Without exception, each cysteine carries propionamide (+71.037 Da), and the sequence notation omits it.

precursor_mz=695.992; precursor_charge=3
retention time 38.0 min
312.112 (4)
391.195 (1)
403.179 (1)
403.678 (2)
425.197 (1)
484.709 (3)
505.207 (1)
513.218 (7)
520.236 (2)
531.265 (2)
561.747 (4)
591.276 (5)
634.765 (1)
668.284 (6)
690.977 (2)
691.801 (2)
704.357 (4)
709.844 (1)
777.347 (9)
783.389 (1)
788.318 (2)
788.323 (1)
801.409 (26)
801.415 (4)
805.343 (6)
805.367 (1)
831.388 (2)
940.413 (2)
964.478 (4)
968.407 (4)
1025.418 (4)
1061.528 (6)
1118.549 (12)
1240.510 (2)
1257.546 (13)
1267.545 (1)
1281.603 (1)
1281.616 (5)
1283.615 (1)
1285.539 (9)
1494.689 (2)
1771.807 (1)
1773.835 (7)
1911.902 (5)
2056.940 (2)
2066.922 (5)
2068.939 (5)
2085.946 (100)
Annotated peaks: y3 +SER (391.195); y4 +E (520.236); y5 +A (591.276); y6 +L (704.357); y7 +P (801.409); y8 +Y (964.478); y9 +P (1061.528); y9++ (531.265); y10 +G (1118.549); y11 +Y (1281.616); y12++ +H (709.844); y14++ +QD (831.388); y16 +HL (1911.902); b2 +CH (312.112); b3 +L (425.197); b5 +QD (668.284); b6 +H (805.343); b6++ (403.179); b7 +Y (968.407); b7++ (484.709); b8 +G (1025.418); b8++ (513.218); b9++ +P (561.747); b10 +Y (1285.539); b11++ +P (691.801); y7-H2O (783.389); b6-NH3 (788.318); b10-H2O (1267.545); b10-NH3++ (634.765); a6 (777.347); a7 (940.413); a10 (1257.546); precursor (2085.946)
Proposed peptides:
1. CHLQDHYGPYPLAESER (99%)
Molecular formula: C91H132N26O29S
Matched intensity: 87%
Cleavages seen: 13 of 16
Protein's organism: Homo sapiens
Measured neutral mass: 2084.954 Da
Residues whose order the peaks leave open: Q4-D5, S15-R17

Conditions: organism=Homo sapiens. The sample: material: cerebral cortex; clinical group: chronic traumatic encephalopathy; extract: sarkosyl-insoluble fraction. Enzyme used for proteolysis: trypsin. The peptides were measured on timsTOF Pro.